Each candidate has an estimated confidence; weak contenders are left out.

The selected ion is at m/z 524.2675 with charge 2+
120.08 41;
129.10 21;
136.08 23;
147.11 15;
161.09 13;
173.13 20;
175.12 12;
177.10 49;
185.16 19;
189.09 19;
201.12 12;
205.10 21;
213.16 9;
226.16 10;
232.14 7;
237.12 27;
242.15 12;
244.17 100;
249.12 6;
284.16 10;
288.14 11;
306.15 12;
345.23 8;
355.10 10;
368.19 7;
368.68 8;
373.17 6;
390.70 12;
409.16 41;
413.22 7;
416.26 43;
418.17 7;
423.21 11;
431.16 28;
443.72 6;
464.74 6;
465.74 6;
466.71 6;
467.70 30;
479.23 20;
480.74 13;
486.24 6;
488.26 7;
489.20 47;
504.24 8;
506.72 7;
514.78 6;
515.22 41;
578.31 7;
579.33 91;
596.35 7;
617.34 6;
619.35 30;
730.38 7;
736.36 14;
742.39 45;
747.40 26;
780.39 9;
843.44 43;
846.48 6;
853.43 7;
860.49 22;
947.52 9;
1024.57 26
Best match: GFTYYAIGR
Match confidence: high, 99%
Mass error: +1.8 ppm | Share of listed intensity explained: 35% | Backbone bonds with an ion: 7 of 8
Interpreted peaks:
120.08 41 immonium F;
129.10 21 unassigned;
136.08 23 immonium Y;
147.11 15 unassigned;
161.09 13 unassigned;
173.13 20 unassigned;
175.12 12 y1;
177.10 49 a2;
185.16 19 unassigned;
189.09 19 unassigned;
201.12 12 unassigned;
205.10 21 b2;
213.16 9 unassigned;
226.16 10 unassigned;
232.14 7 y2;
237.12 27 unassigned;
242.15 12 int AIG;
244.17 100 unassigned;
249.12 6 unassigned;
284.16 10 unassigned;
288.14 11 b3-H2O;
306.15 12 b3;
345.23 8 y3;
355.10 10 unassigned;
368.19 7 unassigned;
368.68 8 unassigned;
373.17 6 unassigned;
390.70 12 unassigned;
409.16 41 unassigned;
413.22 7 y7-H2O++;
416.26 43 y4;
418.17 7 unassigned;
423.21 11 unassigned;
431.16 28 unassigned;
443.72 6 unassigned;
464.74 6 unassigned;
465.74 6 unassigned;
466.71 6 unassigned;
467.70 30 unassigned;
479.23 20 unassigned;
480.74 13 unassigned;
486.24 6 unassigned;
488.26 7 unassigned;
489.20 47 unassigned;
504.24 8 unassigned;
506.72 7 unassigned;
514.78 6 unassigned;
515.22 41 unassigned;
578.31 7 unassigned;
579.33 91 y5;
596.35 7 unassigned;
617.34 6 unassigned;
619.35 30 unassigned;
730.38 7 unassigned;
736.36 14 unassigned;
742.39 45 y6;
747.40 26 unassigned;
780.39 9 unassigned;
843.44 43 y7;
846.48 6 unassigned;
853.43 7 unassigned;
860.49 22 unassigned;
947.52 9 unassigned;
1024.57 26 unassigned

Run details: Enzymatic digestion was performed using trypsin. Mass spectrometer: LTQ Orbitrap Elite. Fragmentation method: HCD.